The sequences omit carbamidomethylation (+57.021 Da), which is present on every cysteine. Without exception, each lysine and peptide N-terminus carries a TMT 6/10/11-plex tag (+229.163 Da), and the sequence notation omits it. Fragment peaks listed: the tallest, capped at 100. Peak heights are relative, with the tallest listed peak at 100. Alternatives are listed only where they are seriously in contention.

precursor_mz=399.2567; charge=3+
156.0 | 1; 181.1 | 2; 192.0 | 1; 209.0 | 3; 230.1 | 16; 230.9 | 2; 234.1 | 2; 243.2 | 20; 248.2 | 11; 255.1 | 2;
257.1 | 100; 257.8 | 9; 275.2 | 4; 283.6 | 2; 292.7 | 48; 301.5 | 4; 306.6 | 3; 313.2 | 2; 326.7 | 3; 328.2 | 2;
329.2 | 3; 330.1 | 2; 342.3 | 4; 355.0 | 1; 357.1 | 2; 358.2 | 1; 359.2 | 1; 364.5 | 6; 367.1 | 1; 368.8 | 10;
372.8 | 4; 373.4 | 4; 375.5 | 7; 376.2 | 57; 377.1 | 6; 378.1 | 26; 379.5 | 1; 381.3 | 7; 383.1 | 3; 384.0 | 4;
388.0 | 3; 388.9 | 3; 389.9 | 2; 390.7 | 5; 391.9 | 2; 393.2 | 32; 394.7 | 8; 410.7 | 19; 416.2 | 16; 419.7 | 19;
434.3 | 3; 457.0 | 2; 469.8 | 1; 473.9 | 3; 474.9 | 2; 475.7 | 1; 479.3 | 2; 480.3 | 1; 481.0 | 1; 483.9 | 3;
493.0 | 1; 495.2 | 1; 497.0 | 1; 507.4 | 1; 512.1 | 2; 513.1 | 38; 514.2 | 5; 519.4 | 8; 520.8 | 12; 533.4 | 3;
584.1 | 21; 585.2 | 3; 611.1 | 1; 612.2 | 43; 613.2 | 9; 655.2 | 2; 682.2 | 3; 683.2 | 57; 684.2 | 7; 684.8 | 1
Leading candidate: VSPVAHK
Probability correct: 0.99
Other candidates: nothing close
Modified residues: only the fixed ones | Share of listed intensity explained: 62% | Cleavages seen: 4 of 6 | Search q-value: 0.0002 | Source protein: TBC1 domain family member 10A (Tbc1d10a, P58802) | Protein positions: 252-258 | Neutral mass: 1194.748 Da | Order not fixed by the main ion series: P3-V4, A5-H6
Fragment ions: 376.2: y1; 584.1: y3; 292.7: y3²⁺; 390.7: y5²⁺; 329.2: b1; 416.2: b2; 612.2: b4; 410.7: b6²⁺; 257.1: y2²⁺ or b3²⁺; 513.1: y2 or b3; 683.2: b5 or y4; 393.2: prec-H2O³⁺; 377.1: y1 13C; 585.2: y3 13C; 613.2: b4 13C

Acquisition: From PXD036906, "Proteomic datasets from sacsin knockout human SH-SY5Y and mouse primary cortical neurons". The sample was obtained from Mus musculus. The study asks how loss of sacsin, the protein mutated in the inherited cerebellar ataxia ARSACS, causes cellular deficits. Sacsin knockout and wild type human SH-SY5Y cells and mouse primary cortical neurons were profiled by proteome, phosphoproteome, kinome and surfaceome analyses. The single run here is a TMT-multiplexed primary neuron proteome search result that combines both genotypes. Enzyme: trypsin. Fragment ions were generated by CID. Low-resolution MS/MS; allow 0.5 m/z on fragment masses.